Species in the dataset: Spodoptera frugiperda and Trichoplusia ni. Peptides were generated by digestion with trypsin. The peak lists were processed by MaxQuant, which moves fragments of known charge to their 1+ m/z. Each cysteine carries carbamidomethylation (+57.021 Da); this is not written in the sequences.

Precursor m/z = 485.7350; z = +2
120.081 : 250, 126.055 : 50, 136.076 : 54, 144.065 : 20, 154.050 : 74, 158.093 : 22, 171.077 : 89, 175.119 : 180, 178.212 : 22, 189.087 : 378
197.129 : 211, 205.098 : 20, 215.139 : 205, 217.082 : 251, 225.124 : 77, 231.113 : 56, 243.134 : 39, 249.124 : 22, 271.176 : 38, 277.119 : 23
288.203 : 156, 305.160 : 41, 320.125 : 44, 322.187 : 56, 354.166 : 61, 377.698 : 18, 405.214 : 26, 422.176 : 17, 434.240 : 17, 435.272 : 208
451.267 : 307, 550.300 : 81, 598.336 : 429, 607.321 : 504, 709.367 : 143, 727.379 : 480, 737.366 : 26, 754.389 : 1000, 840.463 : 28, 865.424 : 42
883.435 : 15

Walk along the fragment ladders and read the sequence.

The neutral mass of the precursor (m/z 485.7350, 2+) is 969.455 Da.

The y series is read from the C-terminus and starts from water plus a proton (19.018):
y1 175.119: +156.101 = R
y2 322.187: +147.068 = F
y3 435.272: +113.085 = L/I
y4 550.300: +115.028 = D
y5 607.321: +57.021 = G
y6 754.389: +147.068 = F
y7 883.435: +129.046 = E
The gap from the last y ion to the whole peptide (MH+) is 87.03, which corresponds to S

This spectrum was matched to SEFGDIFR, which has a computed mass of 969.456 Da. The ladders do not distinguish L from I.

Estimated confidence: confident, 99%
Fragment assignments: imm(F) = 120.081; y1-NH3 = 158.093; y1 = 175.119; a2 = 189.087; int. FG = 205.098; b2 = 217.082; int. EF-CO = 249.124; int. EF = 277.119; y2-NH3 = 305.160; int. FGD = 320.125; y2 = 322.187; y6++ = 377.698; y3 = 435.272; y4 = 550.300; y5 = 607.321; y6-NH3 = 737.366; y6 = 754.389; y7-H2O = 865.424; y7 = 883.435